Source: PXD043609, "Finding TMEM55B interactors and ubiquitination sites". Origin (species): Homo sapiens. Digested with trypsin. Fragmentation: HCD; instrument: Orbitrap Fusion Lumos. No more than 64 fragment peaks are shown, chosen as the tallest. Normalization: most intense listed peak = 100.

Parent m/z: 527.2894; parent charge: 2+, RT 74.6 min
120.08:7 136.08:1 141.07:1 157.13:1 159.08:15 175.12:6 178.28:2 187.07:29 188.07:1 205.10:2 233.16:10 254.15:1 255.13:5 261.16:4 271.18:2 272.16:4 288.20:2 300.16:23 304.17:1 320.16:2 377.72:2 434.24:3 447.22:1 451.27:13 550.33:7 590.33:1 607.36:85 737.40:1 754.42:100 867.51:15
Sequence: DALFGVYIR - 99%
Modifications: none | Calculated mass: 1052.5655 Da | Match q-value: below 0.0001 | Source protein: Teneurin-2 (TENM2, Q9NT68) | Observed mass: 1052.564 Da
Fragment ions: 175.12 -> y1 | 288.20 -> y2 | 451.27 -> y3 | 550.33 -> y4 | 607.36 -> y5 | 754.42 -> y6 | 377.72 -> y6²⁺ | 867.51 -> y7 | 187.07 -> b2 | 300.16 -> b3 | 447.22 -> b4 | 271.18 -> y2-NH3 | 434.24 -> y3-NH3 | 590.33 -> y5-NH3 | 737.40 -> y6-NH3 | 159.08 -> a2 | 272.16 -> a3 | 205.10 -> int FG | 233.16 -> int LF-CO | 261.16 -> int LF | 304.17 -> int FGV | 320.16 -> int GVY | 120.08 -> imm. F | 136.08 -> imm. Y